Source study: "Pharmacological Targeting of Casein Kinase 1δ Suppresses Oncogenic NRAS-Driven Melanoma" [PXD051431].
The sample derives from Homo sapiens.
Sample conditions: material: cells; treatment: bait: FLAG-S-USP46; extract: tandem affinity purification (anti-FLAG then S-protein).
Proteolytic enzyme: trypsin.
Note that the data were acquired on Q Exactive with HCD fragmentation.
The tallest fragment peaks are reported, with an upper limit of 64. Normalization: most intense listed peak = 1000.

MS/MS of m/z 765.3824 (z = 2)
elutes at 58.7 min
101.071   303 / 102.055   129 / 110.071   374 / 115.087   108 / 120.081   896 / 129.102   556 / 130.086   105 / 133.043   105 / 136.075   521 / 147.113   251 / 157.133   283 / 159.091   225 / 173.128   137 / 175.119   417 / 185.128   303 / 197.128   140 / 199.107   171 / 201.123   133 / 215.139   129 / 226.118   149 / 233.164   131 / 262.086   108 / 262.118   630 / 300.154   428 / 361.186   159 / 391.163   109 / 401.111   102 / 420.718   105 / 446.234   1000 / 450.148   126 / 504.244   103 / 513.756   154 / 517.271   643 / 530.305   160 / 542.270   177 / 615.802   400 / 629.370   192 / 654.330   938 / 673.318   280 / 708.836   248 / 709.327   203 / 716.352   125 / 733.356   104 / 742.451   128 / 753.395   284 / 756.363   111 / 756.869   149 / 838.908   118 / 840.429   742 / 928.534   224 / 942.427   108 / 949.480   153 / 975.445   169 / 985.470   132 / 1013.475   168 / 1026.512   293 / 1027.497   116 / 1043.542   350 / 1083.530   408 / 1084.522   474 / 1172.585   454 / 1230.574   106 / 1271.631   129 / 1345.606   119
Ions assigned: y(1) (175.12); y(4) (446.23); y(5) (517.27); y(6) (654.33); y(7) (753.40); y(8) (840.43); y(8)++ (420.72); y(9) (1026.51); y(9)++ (513.76); y(10) (1083.53); y(10)++ (542.27); y(11)++ (615.80); y(12)++ (673.32); y(13)++ (708.84); b(2) (185.13); b(3) (300.15); b(5) (504.24); b(9) (1013.48); b(10) (1084.52); a(2) (157.13); precursor-H2O++ (756.36); precursor-NH3++ (756.87); int(ADFG) (391.16); Imm-H (110.07); Imm-F (120.08); Imm-W (159.09)
Proposed peptide: IADFGWSVHAPSSR
Est. probability: 0.99
Close rivals: n/a
Mods: none
Calculated monoisotopic mass: 1528.7423 Da
Precursor error: +5.2 ppm
Share of listed intensity explained: 57%
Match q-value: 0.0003
Precursor neutral mass: 1528.750 Da
Order not fixed by the main ion series: P11-S13